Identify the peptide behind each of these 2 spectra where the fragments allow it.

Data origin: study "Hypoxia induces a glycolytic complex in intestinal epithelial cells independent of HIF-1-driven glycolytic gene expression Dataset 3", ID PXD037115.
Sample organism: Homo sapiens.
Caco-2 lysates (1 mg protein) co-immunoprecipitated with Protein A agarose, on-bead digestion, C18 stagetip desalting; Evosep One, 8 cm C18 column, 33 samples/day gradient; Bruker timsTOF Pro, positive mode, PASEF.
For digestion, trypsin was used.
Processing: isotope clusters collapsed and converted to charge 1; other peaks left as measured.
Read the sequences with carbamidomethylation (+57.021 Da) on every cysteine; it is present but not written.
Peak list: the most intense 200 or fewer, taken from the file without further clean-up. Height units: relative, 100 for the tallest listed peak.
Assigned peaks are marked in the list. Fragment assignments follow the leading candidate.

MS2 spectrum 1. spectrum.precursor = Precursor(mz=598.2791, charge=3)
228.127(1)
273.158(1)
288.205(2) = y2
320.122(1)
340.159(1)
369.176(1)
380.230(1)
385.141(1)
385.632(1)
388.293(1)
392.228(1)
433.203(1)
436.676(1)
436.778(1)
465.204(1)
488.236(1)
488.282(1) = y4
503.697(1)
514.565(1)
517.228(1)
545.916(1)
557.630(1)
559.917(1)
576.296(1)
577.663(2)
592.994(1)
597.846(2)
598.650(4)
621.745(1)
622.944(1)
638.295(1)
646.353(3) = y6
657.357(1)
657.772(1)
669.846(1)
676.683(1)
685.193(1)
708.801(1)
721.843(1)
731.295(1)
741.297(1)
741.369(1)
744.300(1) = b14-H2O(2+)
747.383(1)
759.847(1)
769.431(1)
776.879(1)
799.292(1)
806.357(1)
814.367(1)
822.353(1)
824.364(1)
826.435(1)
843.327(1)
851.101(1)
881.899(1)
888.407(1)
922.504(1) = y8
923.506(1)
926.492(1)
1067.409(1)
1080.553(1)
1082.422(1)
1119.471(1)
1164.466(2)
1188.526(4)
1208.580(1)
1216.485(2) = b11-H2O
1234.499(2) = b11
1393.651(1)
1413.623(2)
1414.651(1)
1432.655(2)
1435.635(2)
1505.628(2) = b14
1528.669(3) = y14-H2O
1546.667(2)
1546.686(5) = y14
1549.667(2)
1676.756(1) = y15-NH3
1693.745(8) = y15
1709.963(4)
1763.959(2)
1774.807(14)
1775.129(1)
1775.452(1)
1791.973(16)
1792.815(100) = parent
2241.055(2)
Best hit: VFDKDGNGYISAAELR + a calcium ion in place of two protons (+37.947 Da) (site open)
Certainty: 40%
Lower-ranked matches: other [60%]
Measured neutral mass: 1791.815 Da

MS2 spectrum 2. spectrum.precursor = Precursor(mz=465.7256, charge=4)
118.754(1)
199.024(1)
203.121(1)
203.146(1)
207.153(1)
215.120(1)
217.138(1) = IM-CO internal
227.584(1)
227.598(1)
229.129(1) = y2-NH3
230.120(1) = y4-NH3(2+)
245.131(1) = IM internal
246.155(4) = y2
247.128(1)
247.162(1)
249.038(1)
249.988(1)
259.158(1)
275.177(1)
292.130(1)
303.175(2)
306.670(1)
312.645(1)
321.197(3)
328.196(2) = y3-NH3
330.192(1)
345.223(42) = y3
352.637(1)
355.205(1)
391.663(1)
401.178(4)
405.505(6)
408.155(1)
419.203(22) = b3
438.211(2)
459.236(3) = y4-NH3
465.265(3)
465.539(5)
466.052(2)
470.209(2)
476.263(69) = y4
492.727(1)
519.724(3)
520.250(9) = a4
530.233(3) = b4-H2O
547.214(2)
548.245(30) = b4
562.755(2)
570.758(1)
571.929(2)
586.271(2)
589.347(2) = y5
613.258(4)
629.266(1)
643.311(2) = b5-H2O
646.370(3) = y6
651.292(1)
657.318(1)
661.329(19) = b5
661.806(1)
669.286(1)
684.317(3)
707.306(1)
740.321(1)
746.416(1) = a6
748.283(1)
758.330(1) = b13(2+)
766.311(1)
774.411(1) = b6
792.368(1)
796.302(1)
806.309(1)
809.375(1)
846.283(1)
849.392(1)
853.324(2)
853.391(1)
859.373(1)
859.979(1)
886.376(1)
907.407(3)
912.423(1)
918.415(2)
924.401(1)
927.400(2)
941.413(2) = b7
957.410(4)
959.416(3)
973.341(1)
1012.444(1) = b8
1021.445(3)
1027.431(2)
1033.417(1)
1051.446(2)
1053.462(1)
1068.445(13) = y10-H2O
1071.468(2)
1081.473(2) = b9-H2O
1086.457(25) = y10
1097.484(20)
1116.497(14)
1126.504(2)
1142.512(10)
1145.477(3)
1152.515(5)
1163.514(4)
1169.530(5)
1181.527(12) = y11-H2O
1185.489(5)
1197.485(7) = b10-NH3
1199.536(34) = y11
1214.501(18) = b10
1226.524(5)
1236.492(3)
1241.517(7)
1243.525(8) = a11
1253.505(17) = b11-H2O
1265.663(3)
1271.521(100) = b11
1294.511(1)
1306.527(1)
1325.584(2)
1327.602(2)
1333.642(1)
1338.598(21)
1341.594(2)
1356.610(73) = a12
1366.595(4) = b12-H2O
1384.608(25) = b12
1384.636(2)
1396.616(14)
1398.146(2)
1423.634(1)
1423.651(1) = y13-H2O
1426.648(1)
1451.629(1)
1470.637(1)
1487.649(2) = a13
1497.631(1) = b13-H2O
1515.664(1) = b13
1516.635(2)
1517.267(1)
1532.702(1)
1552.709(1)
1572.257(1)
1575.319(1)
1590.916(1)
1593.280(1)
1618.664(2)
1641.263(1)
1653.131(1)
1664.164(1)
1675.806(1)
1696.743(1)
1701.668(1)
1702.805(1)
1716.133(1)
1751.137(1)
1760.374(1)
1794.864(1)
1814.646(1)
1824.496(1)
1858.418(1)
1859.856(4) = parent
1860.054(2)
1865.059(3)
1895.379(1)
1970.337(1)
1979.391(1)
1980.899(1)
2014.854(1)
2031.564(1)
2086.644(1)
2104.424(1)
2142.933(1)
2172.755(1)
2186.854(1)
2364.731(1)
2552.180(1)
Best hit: RFDEILEASDGIMVAR + a potassium ion in place of a proton (+37.956 Da) (site open)
Certainty: 90%
Measured neutral mass: 1858.873 Da